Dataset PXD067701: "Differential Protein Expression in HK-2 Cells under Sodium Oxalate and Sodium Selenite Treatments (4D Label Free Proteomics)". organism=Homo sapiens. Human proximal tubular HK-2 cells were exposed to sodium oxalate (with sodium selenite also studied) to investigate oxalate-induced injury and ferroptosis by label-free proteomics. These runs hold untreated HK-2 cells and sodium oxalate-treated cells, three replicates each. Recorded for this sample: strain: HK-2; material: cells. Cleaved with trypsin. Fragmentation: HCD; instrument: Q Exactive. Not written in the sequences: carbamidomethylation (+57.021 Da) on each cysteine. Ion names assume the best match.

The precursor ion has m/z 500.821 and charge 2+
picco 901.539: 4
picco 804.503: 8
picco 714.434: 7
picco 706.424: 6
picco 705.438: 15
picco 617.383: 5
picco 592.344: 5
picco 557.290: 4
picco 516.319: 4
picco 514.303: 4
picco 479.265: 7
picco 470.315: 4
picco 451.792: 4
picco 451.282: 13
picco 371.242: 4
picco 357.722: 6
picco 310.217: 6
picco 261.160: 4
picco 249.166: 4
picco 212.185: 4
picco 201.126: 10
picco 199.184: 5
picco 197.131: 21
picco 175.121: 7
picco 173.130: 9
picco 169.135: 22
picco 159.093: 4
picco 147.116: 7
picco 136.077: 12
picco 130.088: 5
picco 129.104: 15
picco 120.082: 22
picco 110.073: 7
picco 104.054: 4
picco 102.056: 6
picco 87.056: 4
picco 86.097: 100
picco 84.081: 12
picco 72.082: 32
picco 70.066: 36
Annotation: {"147.116": "y1+", "261.160": "y2+", "479.265": "y4+", "592.344": "y5+", "705.438": "y6+", "804.503": "y7+", "901.539": "y8+", "451.282": "y8++", "197.131": "b2+", "129.104": "y1-H2O+", "130.088": "y1-NH3+", "169.135": "a2+", "310.217": "int(PVL)", "70.066": "Imm-P", "72.082": "Imm-V", "84.081": "Imm-K-NH3", "86.097": "Imm-L/I", "87.056": "Imm-N", "120.082": "Imm-F"}
Top hit: VPVLIFANK, 99%
PTMs: none
Elemental formula: C49H81N11O11
Monoisotopic mass: 999.6117 Da
Bond coverage: 7 of 8
Protein: ADP-ribosylation factor-like protein 3 (ARL3, P36405)
Residues: 119-127
Taxon: Homo sapiens
Termini: one end was not made by the enzyme